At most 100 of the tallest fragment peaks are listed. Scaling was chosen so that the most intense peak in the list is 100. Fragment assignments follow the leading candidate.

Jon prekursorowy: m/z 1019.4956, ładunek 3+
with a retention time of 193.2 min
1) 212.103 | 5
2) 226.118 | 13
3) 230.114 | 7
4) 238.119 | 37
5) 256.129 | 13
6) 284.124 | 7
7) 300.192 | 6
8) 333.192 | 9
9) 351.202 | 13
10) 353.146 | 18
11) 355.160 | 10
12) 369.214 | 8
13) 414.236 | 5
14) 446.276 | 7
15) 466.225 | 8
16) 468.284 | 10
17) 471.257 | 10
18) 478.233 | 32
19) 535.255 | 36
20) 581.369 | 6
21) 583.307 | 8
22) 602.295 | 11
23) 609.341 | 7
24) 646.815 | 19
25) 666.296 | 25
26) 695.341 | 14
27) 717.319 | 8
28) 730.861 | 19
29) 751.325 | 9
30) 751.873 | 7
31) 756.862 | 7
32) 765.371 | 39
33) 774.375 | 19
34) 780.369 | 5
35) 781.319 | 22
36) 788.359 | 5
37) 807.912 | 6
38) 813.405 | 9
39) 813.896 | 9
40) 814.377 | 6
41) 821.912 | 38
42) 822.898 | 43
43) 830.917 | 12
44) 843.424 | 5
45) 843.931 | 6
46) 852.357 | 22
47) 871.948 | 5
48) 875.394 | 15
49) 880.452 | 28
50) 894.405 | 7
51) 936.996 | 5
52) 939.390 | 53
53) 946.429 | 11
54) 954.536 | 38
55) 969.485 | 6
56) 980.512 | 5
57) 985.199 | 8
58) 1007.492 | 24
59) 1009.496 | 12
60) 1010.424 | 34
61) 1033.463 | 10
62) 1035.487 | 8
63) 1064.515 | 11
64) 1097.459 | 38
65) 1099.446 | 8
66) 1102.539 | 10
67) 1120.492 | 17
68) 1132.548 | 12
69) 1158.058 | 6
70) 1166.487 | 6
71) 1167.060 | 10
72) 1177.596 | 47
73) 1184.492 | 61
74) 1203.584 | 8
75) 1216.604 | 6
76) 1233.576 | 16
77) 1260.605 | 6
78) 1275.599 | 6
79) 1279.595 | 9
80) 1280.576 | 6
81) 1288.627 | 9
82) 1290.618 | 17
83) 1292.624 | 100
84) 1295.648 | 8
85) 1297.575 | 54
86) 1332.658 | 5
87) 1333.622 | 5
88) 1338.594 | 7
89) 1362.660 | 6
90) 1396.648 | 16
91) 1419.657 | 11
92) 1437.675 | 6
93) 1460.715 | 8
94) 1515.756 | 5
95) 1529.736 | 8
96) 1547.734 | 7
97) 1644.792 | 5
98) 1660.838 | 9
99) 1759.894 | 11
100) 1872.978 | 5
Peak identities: 212.10 int ASA-H2O, 230.11 int ASA, 238.12 int PAS-H2O, 256.13 int PAS, 284.12 int DPA, 300.19 int SLV, 369.21 int PASL, 414.24 y4-CH4SO, 468.28 int PASLV, 471.26 y5-CH4SO, 478.23 y4, 535.26 y5, 581.37 int PASLVI, 602.30 y6-CH4SO, 646.82 b13^2, 666.30 y6, 695.34 b14^2, 717.32 y7-CH4SO, 730.86 b15^2, 765.37 b16-H2O^2, 774.38 b16^2, 780.37 b8, 781.32 y7, 788.36 y8-CH4SO, 821.91 b17-H2O^2, 830.92 b17^2, 852.36 y8, 875.39 y9-CH4SO, 880.45 b18^2, 894.41 b9, 937.00 b19^2, 939.39 y9, 946.43 y10-CH4SO, 980.51 b20^2, 1007.49 b10, 1010.42 y10, 1033.46 y11-CH4SO, 1064.52 b11, 1097.46 y11, 1120.49 y12-CH4SO, 1166.49 y12-H2O, 1177.60 b12, 1184.49 y12, 1233.58 y13-CH4SO, 1275.60 b13-NH3, 1292.62 b13, 1297.58 y13, 1396.65 y14, 1460.72 b15, 1529.74 b16-H2O, 1547.73 b16, 1660.84 b17, 1759.89 b18, 1872.98 b19
Ranked matches:
* SAVANAEHNLGLDPASLVISSASADMGPSM[Oxidation]K, 98%
Molecular formula: C127H210N36O47S2 | Monoisotopic mass: 3055.4591 Da | Mass error: +1.9 ppm | Explained intensity: 70% | Cleavages seen: 20 of 30 | Order not shown by the fragments: S1-H8, P28-K31

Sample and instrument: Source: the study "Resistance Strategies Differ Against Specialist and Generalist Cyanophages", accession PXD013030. The sample: organism: Synechococcus; treatment: cyanophage infection. Cleaved with trypsin. Acquired on Q Exactive with HCD.